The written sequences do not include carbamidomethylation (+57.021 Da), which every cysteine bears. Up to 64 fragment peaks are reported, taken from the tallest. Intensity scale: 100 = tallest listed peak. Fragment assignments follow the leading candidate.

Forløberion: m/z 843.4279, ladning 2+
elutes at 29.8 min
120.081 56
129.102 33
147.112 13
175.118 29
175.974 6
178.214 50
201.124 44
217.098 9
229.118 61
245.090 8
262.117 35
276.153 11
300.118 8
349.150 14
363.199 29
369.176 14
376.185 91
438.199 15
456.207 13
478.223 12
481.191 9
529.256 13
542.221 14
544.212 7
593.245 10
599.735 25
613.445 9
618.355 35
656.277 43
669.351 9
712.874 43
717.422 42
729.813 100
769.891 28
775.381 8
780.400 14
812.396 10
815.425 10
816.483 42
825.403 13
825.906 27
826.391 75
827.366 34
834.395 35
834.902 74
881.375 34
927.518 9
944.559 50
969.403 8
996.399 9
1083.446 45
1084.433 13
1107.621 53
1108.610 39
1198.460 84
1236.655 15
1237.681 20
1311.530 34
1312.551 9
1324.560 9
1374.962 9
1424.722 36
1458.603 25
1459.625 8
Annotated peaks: 120.081 -> immonium F | 129.102 -> y1-H2O | 147.112 -> y1 | 245.090 -> b2-NH3 | 262.117 -> b2 | 349.150 -> b3 | 481.191 -> internal STEY | 618.355 -> y5 | 669.351 -> y11²⁺ | 712.874 -> b12²⁺ | 717.422 -> y6 | 769.891 -> y13²⁺ | 816.483 -> y7 | 834.902 -> parent-NH3²⁺ | 927.518 -> y8-NH3 | 944.559 -> y8 | 1107.621 -> y9 | 1108.610 -> y9+i | 1236.655 -> y10 | 1424.722 -> b12
Proposed sequence: FNSTEYQVVTRVDK 0.99
Modifications: none; Calculated mass: 1684.8420 Da; Mass error: -0.5 ppm
Likely interfering peptide: DIFLDSDCKDDTSR (2+), giving 175.118 -> y1 | 229.118 -> b2 | 363.199 -> y3 | 376.185 -> b3 | 478.223 -> y4 | 593.245 -> y5 | 881.375 -> y7 | 996.399 -> y8 | 1083.446 -> y9 | 1198.460 -> y10 | 1311.530 -> y11 | 1458.603 -> y12

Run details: Sample details: run type: standard; material: synthetic tryptic peptide pool. Instrument: Orbitrap Fusion ETD; fragmentation: HCD. These are synthetic peptides, not a digest.